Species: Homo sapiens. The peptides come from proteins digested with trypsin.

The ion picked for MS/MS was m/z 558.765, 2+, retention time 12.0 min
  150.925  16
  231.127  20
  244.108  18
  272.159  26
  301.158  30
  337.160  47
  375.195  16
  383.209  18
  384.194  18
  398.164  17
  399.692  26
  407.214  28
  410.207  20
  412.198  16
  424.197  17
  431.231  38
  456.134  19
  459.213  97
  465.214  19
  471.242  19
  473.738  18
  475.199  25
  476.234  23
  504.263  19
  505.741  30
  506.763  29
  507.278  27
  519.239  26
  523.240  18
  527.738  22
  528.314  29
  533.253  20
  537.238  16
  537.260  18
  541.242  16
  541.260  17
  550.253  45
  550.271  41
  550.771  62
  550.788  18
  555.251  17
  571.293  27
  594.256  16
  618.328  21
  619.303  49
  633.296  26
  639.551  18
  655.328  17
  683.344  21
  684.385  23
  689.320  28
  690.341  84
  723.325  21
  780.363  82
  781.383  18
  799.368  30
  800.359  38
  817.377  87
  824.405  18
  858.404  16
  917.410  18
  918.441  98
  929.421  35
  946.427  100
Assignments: 431.23: y3; 689.32: y5; 817.38: y6; 946.43: y7; 799.37: y6-H2O; 800.36: y6-NH3; 410.21: b3-H2O; 272.16: a2; 550.25: p-NH3++
Proposed peptide: [Carbamidomethyl]-LEQEEQQR, probability 0.75 or another sequence or form, probability 0.25
Observed mass: 1115.515 Da